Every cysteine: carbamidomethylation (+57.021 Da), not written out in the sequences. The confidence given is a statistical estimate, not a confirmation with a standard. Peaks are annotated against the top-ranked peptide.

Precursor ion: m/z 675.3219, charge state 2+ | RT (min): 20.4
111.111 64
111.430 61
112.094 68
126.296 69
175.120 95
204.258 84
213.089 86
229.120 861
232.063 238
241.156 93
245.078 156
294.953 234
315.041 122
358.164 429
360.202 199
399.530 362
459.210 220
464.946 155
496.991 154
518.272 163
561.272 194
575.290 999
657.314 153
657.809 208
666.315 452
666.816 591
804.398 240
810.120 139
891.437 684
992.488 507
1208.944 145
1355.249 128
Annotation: y1 175.120, y3 360.202, y5 518.272, y6 575.290, y8 804.398, y9 891.437, y10 992.488, y11 2+ 561.272, b2 229.120, b3 358.164, b4 459.210, prec-H2O 2+ 666.315, prec-NH3 2+ 666.816, internal DE 245.078
Peptide call: IDETSQTGGTGQR
Probability: 99%
Formula: C52H88N18O24
Calculated mass: 1348.6219 Da
Error: +5.5 ppm
Share of listed intensity explained: 69%
Protein: Dual specificity calcium/calmodulin-dependent 3',5'-cyclic nucleotide phosphodiesterase 1C (PDE1C, Q14123)
Protein positions: 454-466
Organism: Homo sapiens
Precursor neutral mass: 1348.629 Da

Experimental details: The material is from Homo sapiens. Precursor fragmentation: HCD.